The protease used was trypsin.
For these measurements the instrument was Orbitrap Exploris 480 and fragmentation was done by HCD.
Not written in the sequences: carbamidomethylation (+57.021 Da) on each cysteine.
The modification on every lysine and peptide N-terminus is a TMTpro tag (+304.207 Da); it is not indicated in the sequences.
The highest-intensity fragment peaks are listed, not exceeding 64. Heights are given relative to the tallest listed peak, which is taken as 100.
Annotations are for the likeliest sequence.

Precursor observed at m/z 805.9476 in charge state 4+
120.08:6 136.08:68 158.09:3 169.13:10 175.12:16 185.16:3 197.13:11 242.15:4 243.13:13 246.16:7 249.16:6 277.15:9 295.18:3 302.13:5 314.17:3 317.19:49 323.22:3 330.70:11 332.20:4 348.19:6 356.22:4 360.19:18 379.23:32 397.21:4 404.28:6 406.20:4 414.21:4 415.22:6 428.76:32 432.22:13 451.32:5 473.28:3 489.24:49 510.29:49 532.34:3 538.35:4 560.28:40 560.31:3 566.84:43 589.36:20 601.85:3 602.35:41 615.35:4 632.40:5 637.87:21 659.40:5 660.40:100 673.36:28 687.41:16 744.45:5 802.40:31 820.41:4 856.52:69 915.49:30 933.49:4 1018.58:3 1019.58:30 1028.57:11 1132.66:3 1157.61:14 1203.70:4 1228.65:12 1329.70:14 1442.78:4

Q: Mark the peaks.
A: 175.12 is y1; 246.16 is y2; 317.19 is y3; 432.22 is y4; 489.24 is y5; 560.28 is y6; 673.36 is y7; 802.40 is y8; 915.49 is y9; 1028.57 is y10; 1157.61 is y11; 1228.65 is y12; 1329.70 is y13; 1442.78 is y14; 404.28 is b1; 532.34 is b3; 589.36 is b4; 660.40 is b5; 856.52 is b7; 1019.58 is b8; 1132.66 is b9; 1203.70 is b10; 158.09 is y1-NH3; 414.21 is y4-H2O; 632.40 is a5; 169.13 is internal-PV-CO; 197.13 is internal-PV; 242.15 is internal-AAV; 243.13 is internal-LE; 249.16 is internal-YL-CO; 277.15 is internal-YL; 302.13 is internal-TAE; 314.17 is internal-AEI; 348.19 is internal-YLA; 356.22 is internal-EIL; 360.19 is internal-PVY; 406.20 is internal-LEY; 415.22 is internal-LTAE; 473.28 is internal-PVYL; 615.35 is internal-PVYLAA; 136.08 is immonium Y

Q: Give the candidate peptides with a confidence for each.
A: VGAGAPVYLAAVLEYLTAEILELAGN[+0.9840]AAR
Assignment confidence: 99%